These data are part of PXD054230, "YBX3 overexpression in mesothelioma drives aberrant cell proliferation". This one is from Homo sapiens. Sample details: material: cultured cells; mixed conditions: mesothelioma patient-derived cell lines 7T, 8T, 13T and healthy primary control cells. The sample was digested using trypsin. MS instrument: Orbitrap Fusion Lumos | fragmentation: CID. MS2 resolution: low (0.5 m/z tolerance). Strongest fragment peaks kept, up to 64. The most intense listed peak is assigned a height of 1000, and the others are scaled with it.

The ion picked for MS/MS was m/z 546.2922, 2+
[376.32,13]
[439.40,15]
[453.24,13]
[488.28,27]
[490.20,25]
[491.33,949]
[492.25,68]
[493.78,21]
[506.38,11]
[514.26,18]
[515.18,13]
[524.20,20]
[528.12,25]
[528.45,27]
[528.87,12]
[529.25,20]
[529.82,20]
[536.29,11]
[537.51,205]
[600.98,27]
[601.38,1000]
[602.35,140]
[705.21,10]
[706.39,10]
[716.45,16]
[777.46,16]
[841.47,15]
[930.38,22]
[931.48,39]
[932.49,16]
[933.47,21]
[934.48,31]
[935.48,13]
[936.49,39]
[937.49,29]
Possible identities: {"[TMTpro]-ADPQGSGR": "medium, 70%", "other": "very low, 30%"}
Fragment assignments:
- 601.38: y6
- 491.33: b2
- 537.51: precursor-H2O²⁺
- 492.25: b2+i
- 602.35: y6+i